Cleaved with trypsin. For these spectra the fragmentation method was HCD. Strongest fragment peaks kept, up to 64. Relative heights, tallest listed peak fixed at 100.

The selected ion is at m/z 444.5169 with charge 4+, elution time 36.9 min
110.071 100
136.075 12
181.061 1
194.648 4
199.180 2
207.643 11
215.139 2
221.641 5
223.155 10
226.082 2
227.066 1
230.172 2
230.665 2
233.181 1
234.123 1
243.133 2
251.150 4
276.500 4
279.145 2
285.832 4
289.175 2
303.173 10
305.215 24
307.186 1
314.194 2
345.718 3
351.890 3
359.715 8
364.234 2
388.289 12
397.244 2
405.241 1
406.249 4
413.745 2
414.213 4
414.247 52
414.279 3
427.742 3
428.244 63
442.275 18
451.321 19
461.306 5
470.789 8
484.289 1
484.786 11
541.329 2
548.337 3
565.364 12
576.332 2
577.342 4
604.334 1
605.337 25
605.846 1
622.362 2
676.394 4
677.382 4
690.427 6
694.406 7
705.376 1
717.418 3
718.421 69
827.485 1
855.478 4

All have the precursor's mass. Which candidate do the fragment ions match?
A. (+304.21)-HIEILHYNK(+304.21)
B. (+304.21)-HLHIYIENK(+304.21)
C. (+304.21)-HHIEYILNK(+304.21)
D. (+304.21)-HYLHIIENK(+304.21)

D fits best.

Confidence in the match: 0.99
Fragment matches: immonium H at 110.071, b3+ at 718.421, b4++ at 428.244, b2+ at 605.337, whole tag at 305.215, y1+ at 451.321, b1+ at 442.275, y2+ at 565.364, immonium Y at 136.075, b5++ at 484.786, internal-LH-CO at 223.155, b2++ at 303.173, b3++ at 359.715, y3+ at 694.406, a3+ at 690.427, b1++ at 221.641, y3-NH3+ at 677.382, internal-LH at 251.150, a2+ at 577.342, internal-YLH at 414.213, b4+ at 855.478, y3-H2O+ at 676.394, b4+++ at 285.832, y2-NH3+ at 548.337, a1+ at 414.279, internal-LHI at 364.234, b6++ at 541.329, internal-IE at 243.133, internal-IE-CO at 215.139, a4+ at 827.485, b7++ at 605.846